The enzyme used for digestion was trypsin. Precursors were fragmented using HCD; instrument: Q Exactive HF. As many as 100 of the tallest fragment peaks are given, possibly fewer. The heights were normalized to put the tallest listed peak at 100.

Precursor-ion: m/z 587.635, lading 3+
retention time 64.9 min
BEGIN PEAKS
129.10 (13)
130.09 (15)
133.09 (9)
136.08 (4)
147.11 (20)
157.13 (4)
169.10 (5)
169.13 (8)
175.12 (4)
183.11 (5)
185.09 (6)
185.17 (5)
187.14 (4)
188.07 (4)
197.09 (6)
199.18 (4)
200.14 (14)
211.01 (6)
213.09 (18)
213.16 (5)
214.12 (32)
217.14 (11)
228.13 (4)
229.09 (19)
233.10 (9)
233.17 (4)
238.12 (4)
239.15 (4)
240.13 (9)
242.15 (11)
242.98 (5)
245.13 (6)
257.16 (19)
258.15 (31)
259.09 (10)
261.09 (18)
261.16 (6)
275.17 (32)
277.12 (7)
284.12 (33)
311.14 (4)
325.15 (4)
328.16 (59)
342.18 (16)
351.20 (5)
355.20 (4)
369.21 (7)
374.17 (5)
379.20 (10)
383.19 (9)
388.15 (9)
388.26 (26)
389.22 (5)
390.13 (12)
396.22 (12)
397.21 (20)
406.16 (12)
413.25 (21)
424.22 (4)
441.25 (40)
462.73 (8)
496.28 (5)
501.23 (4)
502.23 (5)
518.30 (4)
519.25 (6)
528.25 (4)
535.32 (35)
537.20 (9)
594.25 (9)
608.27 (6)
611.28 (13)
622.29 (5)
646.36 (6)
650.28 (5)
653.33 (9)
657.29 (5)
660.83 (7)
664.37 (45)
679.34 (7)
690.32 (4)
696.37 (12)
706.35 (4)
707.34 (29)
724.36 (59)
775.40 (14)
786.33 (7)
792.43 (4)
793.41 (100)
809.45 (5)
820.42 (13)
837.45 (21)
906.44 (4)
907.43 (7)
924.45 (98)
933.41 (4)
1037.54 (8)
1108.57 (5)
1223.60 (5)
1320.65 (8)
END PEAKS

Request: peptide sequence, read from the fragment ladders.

Converting the precursor at m/z 587.635 (3+) to neutral mass gives 1759.883 Da.

y series, read from the C-terminus, starting from water plus a proton (19.018):
y1 147.11: +128.09 = K
y2 275.17: +128.06 = Q
y3 388.26: +113.09 = L/I
y4 535.32: +147.06 = F
y5 664.37: +129.05 = E
y6 793.41: +129.04 = E
y7 924.45: +131.04 = M
y8 1037.54: +113.09 = L/I
y9 1108.57: +71.03 = A
y10 1223.60: +115.03 = D
y11 1320.65: +97.05 = P
Subtract the last y ion from the whole peptide (MH+): 440.24 = an unresolved gap

b ions, from the N-terminus, starting at a proton (1.007):
b2 214.12: +213.11 = a gap that may be G + R, or N + V (this step gives no order)
b3 328.16: +114.04 = N
b4 441.25: +113.09 = L/I
b6 653.33: +212.08 = a gap that may be D + P (this step gives no order)
b7 724.36: +71.03 = A
b8 837.45: +113.09 = L/I

These singly charged ions give only part of the sequence: [213.11]NLPDALMEEFLQK. L = Leu or Ile.

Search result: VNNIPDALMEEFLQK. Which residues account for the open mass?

Gap 213.11 -> VN (213.111)
Whole peptide: calculated 1759.881 Da, measured 1759.883.

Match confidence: 0.99
Marked peaks: y6 at 793.41 | y7 at 924.45 | b7 at 724.36 | b3 at 328.16 | y5 at 664.37 | b4 at 441.25 | y4 at 535.32 | internal PDA at 284.12 | b2 at 214.12 | y2 at 275.17 | y2-NH3 at 258.15 | b7-NH3 at 707.34 | y3 at 388.26 | b8 at 837.45 | a4 at 413.25 | y6 2+ at 397.21 | y1 at 147.11 | internal NN at 229.09 | y2-H2O at 257.16 | internal PD at 213.09 | internal ME at 261.09 | internal NNI at 342.18 | y1-NH3 at 130.09 | internal NI-CO at 200.14 | y6-H2O at 775.40 | y1-H2O at 129.10 | b8-NH3 at 820.42 | internal EEF at 406.16 | a7 at 696.37 | internal MEE at 390.13 | internal LQ at 242.15 | internal LM-CO at 217.14 | internal EE at 259.09 | internal MEEF at 537.20 | internal EEF-H2O at 388.15 | b6 at 653.33 | internal ME-CO at 233.10 | y8 at 1037.54 | y7 2+ at 462.73 | y11 at 1320.65 | y7-NH3 at 907.43 | y11 2+ at 660.83 | internal EF at 277.12 | internal LM at 245.13 | y5-H2O at 646.36 | b2-NH3 at 197.09 | internal FL at 261.16 | internal EEFL at 519.25 | internal PD-CO at 185.09 | a8 at 809.45 | internal PDALME at 657.29 | internal LME at 374.17 | internal FLQ at 389.22 | y9 at 1108.57 | y10 at 1223.60 | internal PDALM at 528.25 | b4-NH3 at 424.22 | b7-H2O at 706.35 | internal NI at 228.13 | y7-H2O at 906.44 | b3-NH3 at 311.14 | internal FL-CO at 233.17 | y4-NH3 at 518.30